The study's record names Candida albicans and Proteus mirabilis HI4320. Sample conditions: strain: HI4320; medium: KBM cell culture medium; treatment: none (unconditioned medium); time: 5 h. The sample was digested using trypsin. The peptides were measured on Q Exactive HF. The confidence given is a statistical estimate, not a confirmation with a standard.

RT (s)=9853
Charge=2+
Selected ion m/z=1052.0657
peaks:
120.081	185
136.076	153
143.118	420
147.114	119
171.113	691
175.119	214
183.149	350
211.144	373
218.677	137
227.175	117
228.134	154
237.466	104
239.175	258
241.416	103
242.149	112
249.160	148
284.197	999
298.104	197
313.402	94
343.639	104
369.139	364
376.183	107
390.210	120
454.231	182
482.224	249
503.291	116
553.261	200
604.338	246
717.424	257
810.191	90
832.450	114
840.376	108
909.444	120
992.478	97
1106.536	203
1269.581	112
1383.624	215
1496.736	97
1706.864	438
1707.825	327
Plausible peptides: {"GILLPLLNYNC[Carbamidomethyl]DITLTNR": 0.99}
PTMs: carbamidomethylation on C11
Bonds covered: 14 of 17
Protein: Shikimate dehydrogenase (NADP(+)) (aroE, B4F1M1)
Location: 135-152
Protein's organism: Proteus mirabilis
Precursor neutral mass: 2102.117 Da
Fragment annotation:
* 136.076 = imm Y
* 143.118 = a2
* 171.113 = b2
* 175.119 = y1
* 183.149 = LP-CO internal
* 211.144 = LP internal
* 227.175 = IL internal
* 228.134 = LN internal
* 284.197 = b3
* 390.210 = y3
* 503.291 = y4
* 604.338 = y5
* 717.424 = y6
* 832.450 = y7
* 992.478 = y8
* 1106.536 = y9
* 1269.581 = y10
* 1383.624 = y11
* 1496.736 = y12
* 1706.864 = y14